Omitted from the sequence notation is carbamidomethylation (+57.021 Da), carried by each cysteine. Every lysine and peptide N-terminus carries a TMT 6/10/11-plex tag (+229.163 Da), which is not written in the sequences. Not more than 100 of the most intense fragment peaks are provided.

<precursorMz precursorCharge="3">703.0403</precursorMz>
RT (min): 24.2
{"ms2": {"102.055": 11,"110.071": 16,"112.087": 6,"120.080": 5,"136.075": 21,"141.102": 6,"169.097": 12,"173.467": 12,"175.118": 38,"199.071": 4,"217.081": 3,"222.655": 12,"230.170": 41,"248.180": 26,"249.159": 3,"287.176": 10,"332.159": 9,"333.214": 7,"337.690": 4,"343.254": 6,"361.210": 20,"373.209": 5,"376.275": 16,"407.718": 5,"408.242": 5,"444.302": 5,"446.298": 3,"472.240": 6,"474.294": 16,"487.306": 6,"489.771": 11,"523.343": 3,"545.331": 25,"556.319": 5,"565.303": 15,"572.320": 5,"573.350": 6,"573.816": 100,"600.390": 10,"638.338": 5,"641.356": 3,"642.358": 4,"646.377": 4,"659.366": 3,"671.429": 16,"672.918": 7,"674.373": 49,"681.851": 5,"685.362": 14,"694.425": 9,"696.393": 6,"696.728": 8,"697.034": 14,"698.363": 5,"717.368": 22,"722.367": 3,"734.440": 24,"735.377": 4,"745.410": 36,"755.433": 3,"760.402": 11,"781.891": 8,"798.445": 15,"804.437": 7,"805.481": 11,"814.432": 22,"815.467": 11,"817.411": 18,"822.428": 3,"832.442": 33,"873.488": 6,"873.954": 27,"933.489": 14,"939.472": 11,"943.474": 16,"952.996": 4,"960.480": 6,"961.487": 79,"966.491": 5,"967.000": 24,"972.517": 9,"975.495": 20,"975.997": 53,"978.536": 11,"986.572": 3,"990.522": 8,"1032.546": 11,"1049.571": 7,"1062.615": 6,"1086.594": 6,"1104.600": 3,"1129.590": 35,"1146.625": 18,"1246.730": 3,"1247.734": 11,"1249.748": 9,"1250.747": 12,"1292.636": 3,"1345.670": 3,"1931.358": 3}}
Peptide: MLAEASEPAYLEEIRR [99%]
Modified residues: only the fixed ones; Elemental formula: C89[13C]4H152N23[15N]O29S; Monoisotopic mass: 2106.0982 Da; Precursor mass error: +0.4 ppm; Matched intensity: 65%; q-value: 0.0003; Source protein: Nuclear segregation protein (Bfr1)-like protein (CTHT_0030150, G0S3P7); Organism: Chaetomium thermophilum
Peak assignments: y1 175.118 | y3 444.302 | y3²⁺ 222.655 | y4 573.350 | y4²⁺ 287.176 | y6 815.467 | y6²⁺ 408.242 | y7 978.536 | y7²⁺ 489.771 | y8 1049.571 | y9 1146.625 | y9²⁺ 573.816 | y10²⁺ 638.338 | y11²⁺ 681.851 | y12²⁺ 717.368 | y13²⁺ 781.891 | y14²⁺ 817.411 | y15²⁺ 873.954 | b1 361.210 | b2 474.294 | b3 545.331 | b4 674.373 | b5 745.410 | b6 832.442 | b7 961.487 | b10 1292.636 | b15²⁺ 967.000 | y4-NH3 556.319 | y5-NH3 685.362 | y6-NH3 798.445 | y8-NH3 1032.546 | y9-NH3²⁺ 565.303 | y11-NH3 1345.670 | b6-H2O 814.432 | b7-H2O 943.474 | a1 333.214 | a2 446.298 | a4 646.377 | a7 933.489 | precursor-H2O³⁺ 697.034 | int. PA-CO 141.102 | int. PA 169.097 | int. SE-H2O 199.071 | int. SE 217.081 | int. PAY 332.159 | immonium E 102.055 | immonium R-NH3 112.087 | immonium Y 136.075 | intact tag 230.170

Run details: The sample comes from Thermochaetoides thermophila. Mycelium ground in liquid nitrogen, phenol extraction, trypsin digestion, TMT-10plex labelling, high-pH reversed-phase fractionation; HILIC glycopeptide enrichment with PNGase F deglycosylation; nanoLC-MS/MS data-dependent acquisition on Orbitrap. The sample: strain: CGMCC 3.17990; material: mycelium; medium: CCM medium; time: 3 days growth; temperature: 30, 50 and 55 °C mixed in one TMT set; fraction: 11. Protease for the digest: trypsin. Spectra from Q Exactive Plus, fragmentation method HCD.